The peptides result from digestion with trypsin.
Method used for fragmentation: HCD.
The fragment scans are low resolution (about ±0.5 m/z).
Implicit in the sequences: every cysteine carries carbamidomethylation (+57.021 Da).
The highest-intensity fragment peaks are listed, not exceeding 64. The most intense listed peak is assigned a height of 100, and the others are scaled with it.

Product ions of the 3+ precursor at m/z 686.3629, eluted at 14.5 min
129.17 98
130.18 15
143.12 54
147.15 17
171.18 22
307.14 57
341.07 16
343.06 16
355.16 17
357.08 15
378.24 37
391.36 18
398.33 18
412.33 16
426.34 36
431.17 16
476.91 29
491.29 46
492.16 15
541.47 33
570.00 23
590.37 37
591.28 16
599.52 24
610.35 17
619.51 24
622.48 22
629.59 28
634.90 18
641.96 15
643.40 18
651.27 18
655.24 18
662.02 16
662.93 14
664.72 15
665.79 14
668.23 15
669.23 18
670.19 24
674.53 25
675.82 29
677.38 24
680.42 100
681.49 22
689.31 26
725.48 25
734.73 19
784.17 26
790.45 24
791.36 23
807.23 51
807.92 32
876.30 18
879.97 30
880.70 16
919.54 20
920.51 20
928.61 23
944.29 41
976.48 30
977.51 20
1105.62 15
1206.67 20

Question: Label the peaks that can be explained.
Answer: y1 +K 147.15, y2 +C 307.14, y3 +A 378.24, y4 +L 491.29, y5 +V 590.37, y6 +V 689.31, y7 +T 790.45, y8 +E 919.54, y9 +G 976.48, y10 +E 1105.62, y11 +T 1206.67, y16²⁺ 879.97, y17²⁺ +K 944.29, b2 +AV 171.18, b6 643.40, b8²⁺ +HA 426.34, b9²⁺ +T 476.91, b10²⁺ +E 541.47, b11²⁺ +G 570.00, b14²⁺ +ETV 734.73, b15²⁺ +V 784.17, b17²⁺ +LA 876.30, y1-H2O 129.17, b13-H2O²⁺ 675.82, b14-H2O²⁺ 725.48, a2 143.12, prec-H2O³⁺ 680.42, y4 M+1 492.16, y5 M+1 591.28, y9 M+1 977.51

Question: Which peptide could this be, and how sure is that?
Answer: AVKKSEHATEGETVVLACK
Estimated confidence: 99%
Next best: none close

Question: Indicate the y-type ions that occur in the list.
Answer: y1, y2, y3, y4, y5, y6, y7, y8, y9, y10, y11, y16 and y17.

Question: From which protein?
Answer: Basigin (BSG, A0A0B8RT65), residues 109 to 127.